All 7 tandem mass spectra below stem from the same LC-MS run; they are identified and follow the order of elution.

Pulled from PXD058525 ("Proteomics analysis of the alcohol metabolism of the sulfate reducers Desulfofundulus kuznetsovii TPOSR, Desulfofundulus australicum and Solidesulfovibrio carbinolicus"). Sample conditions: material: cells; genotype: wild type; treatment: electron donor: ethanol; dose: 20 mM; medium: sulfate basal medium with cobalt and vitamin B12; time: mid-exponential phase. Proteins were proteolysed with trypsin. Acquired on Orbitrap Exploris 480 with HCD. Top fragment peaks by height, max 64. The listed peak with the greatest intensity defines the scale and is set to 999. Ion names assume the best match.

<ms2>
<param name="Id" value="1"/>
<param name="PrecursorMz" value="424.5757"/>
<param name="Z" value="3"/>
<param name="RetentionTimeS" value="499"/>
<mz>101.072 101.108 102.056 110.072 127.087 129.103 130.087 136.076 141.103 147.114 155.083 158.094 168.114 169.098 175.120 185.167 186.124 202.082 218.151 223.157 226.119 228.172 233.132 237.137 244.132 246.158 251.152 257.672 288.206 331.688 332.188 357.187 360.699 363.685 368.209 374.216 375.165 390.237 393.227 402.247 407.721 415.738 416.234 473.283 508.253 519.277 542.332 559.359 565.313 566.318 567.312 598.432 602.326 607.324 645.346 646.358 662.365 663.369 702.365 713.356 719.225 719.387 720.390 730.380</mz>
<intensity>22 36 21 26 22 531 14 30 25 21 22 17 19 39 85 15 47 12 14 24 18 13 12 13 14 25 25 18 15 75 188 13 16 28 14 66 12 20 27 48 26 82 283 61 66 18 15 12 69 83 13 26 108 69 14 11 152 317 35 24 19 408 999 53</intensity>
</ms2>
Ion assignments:
ion	m/z
Imm-Q	101.072
Imm-K	101.108
Imm-E	102.056
y(1)-NH3	158.094
y(1)	175.120
b(2)	228.172
y(2)	246.158
y(3)-NH3	357.187
y(3)	374.216
y(4)	473.283
b(5)	542.332
y(5)	602.326
y(6)-NH3	713.356
y(6)	730.380
Sequences that fit:
  VKSNLQEVQAR (confidence 0.90)
Calculated monoisotopic mass: 1270.6993 Da
Precursor error: +4.6 ppm
From protein: Glutamine--fructose-6-phosphate aminotransferase [isomerizing] (glmS, A0A4P6HLN2)
Measured neutral mass: 1270.705 Da
Probable co-eluting peptide: KGPYNLR/2 at m/z 424.25, with b(2) 186.124, y(2) 288.206, y(3) 402.247, y(4) 565.313, y(5) 662.365, y(6) 719.387

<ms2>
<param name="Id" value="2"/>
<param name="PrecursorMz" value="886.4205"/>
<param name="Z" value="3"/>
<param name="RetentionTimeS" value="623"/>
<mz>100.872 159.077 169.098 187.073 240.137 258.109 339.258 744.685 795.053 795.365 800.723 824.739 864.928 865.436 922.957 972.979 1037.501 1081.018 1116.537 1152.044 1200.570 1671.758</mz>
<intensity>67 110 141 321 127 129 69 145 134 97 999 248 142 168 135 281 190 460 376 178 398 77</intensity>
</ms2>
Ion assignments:
ion	m/z
a(2)	159.077
int(AP)	169.098
b(2)	187.073
int(AAP)	240.137
b(3)	258.109
y(23)(3+)	800.723
y(16)(2+)	864.928
y(16)(2+) 13C	865.436
y(18)(2+)	972.979
y(19)(2+)	1037.501
y(20)(2+)	1081.018
y(21)(2+)	1116.537
y(22)(2+)	1152.044
y(23)(2+)	1200.570
Sequences that fit:
  DAAPAASETDAQAHEAGGQPREPQPR (confidence 0.90)
Calculated monoisotopic mass: 2656.2226 Da
Precursor error: +6.4 ppm
From protein: PSP1 C-terminal domain-containing protein (C3Y92_16450, A0A4P6HPN9)
Measured neutral mass: 2656.240 Da

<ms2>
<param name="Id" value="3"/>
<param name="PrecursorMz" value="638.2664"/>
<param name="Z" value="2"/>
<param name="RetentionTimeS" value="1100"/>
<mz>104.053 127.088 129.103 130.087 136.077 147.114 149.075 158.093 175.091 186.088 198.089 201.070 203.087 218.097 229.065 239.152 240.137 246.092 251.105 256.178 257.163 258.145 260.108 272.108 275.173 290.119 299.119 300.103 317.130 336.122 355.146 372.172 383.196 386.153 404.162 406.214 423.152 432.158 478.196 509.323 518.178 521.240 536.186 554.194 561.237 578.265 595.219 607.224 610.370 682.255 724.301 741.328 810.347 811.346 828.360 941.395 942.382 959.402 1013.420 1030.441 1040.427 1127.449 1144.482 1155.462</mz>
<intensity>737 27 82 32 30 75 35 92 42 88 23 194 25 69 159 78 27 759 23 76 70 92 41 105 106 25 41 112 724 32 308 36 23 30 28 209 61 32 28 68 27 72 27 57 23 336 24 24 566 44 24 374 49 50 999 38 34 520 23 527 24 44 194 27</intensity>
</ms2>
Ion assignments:
ion	m/z
Imm-M	104.053
y(1)-H2O	129.103
y(1)-NH3	130.087
Imm-Y	136.077
y(1)	147.114
int(NA-CO)	158.093
int(AM-CO)	175.091
int(NA)	186.088
int(AM)	203.087
a(2)	218.097
b(2)-NH3	229.065
b(2)	246.092
int(SY)	251.105
y(2)-H2O	257.163
y(2)-NH3	258.145
int(MQ)	260.108
int(AMS-H2O)	272.108
y(2)	275.173
int(AMS)	290.119
b(3)-H2O	299.119
b(3)-NH3	300.103
b(3)	317.130
int(YGD)	336.122
int(NAMS)	404.162
y(3)	406.214
int(SYGD)	423.152
int(GDMQ)	432.158
b(5)-NH3	518.178
y(4)	521.240
y(5)-NH3	561.237
y(5)	578.265
y(6)-NH3	724.301
y(6)	741.328
y(7)-H2O	810.347
y(7)-H2O 13C	811.346
y(7)	828.360
y(8)-H2O	941.395
y(8)-NH3	942.382
y(8)	959.402
y(9)-NH3	1013.420
y(9)	1030.441
y(10)-NH3	1127.449
y(10)	1144.482
Sequences that fit:
  MNAMSYGDMQK (confidence 0.99)
Calculated monoisotopic mass: 1274.5094 Da
Precursor error: +7.0 ppm
From protein: DUF169 domain-containing protein (C3Y92_03800, A0A4P6HJ04)
Measured neutral mass: 1274.518 Da

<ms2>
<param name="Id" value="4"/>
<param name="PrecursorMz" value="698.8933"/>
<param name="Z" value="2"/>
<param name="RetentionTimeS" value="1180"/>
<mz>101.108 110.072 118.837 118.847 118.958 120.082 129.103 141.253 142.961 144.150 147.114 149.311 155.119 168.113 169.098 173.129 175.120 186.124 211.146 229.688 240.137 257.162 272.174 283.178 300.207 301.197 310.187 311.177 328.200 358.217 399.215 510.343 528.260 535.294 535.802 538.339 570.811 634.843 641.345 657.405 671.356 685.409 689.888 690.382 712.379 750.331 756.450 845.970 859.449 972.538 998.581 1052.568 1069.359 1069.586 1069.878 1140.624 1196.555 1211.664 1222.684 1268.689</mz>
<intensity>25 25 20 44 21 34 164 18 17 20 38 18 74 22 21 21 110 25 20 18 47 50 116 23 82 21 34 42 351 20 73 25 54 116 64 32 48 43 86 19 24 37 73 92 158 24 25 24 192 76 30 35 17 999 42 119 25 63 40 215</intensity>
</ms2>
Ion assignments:
ion	m/z
a(1)	101.108
Imm-H	110.072
Imm-F	120.082
b(2)-H2O	168.113
b(2)-NH3	169.098
y(1)	175.120
b(2)	186.124
int(PL)	211.146
b(3)-NH3	240.137
b(3)	257.162
a(4)	300.207
b(4)-H2O	310.187
b(4)-NH3	311.177
b(4)	328.200
int(PLF)	358.217
y(3)	399.215
a(6)	510.343
y(4)	528.260
y(9)(2+)	535.294
b(6)	538.339
y(10)(2+)	570.811
y(12)(2+)	634.843
y(5)	641.345
b(7)	685.409
precursor-H2O(2+)	689.888
precursor-NH3(2+)	690.382
y(6)	712.379
b(8)	756.450
y(7)	859.449
y(8)	972.538
b(10)	998.581
y(9)-NH3	1052.568
y(9)	1069.586
y(10)	1140.624
y(11)	1211.664
b(12)	1222.684
y(12)	1268.689
Sequences that fit:
  KGAAPLFALESHR (confidence 0.99)
Calculated monoisotopic mass: 1395.7623 Da
Precursor error: +7.0 ppm
From protein: WD40 repeat domain-containing protein (C3Y92_08120, A0A4P6HKN5)
Measured neutral mass: 1395.772 Da

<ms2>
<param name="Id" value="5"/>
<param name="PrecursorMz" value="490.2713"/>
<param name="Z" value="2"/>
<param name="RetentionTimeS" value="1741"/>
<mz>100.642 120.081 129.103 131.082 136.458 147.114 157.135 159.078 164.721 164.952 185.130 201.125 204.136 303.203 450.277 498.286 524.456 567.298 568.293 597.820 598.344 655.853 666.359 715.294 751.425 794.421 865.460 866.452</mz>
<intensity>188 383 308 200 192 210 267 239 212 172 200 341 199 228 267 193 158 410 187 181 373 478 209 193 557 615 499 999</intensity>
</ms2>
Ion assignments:
ion	m/z
Imm-F	120.081
y(1)-H2O	129.103
y(1)	147.114
a(2)	201.125
y(2)	204.136
y(3)	303.203
y(4)	450.277
y(7)	751.425
y(8)	866.452
Sequences that fit:
  IDGMLFVGK (confidence 0.99)
Calculated monoisotopic mass: 978.5208 Da
Precursor error: +7.4 ppm
From protein: Chemotaxis protein (C3Y92_15715, A0A4P6HT41)
Measured neutral mass: 978.528 Da

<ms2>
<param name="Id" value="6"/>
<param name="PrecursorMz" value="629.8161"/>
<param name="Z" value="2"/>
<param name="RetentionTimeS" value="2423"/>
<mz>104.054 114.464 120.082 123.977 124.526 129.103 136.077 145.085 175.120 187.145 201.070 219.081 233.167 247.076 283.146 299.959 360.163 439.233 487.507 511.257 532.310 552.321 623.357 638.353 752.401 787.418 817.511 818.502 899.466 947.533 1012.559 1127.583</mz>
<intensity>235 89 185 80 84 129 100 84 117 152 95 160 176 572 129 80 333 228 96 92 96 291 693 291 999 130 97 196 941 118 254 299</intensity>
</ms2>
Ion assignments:
ion	m/z
Imm-M	104.054
Imm-F	120.082
Imm-Y	136.077
y(1)	175.120
a(2)	219.081
b(2)	247.076
b(3)	360.163
y(3)	439.233
y(4)	552.321
y(5)	623.357
y(6)	752.401
y(7)	899.466
y(8)	1012.559
y(9)	1127.583
Sequences that fit:
  MDLFEALYTR (confidence 0.99)
Calculated monoisotopic mass: 1257.6064 Da
Precursor error: +9.0 ppm
From protein: Nitroreductase family protein (C3Y92_15275, A0A4P6HN77)
Measured neutral mass: 1257.618 Da

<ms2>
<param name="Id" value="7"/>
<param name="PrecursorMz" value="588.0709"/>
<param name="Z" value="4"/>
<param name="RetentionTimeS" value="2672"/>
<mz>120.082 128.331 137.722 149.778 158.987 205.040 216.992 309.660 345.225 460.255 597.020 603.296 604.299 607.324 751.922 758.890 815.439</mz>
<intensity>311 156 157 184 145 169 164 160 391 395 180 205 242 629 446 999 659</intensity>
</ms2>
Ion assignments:
ion	m/z
Imm-F	120.082
y(3)	345.225
y(4)	460.255
b(5)	603.296
y(5)	607.324
y(13)(2+)	751.922
b(13)(2+)	758.890
b(14)(2+)	815.439
Sequences that fit:
  MVRTDLMGLVREDLIFDLGR (confidence 0.90)
Calculated monoisotopic mass: 2348.2345 Da
Precursor error: +8.5 ppm
From protein: Adenylyl-sulfate reductase subunit alpha (aprA, A0A4P6HRV0)
Measured neutral mass: 2348.254 Da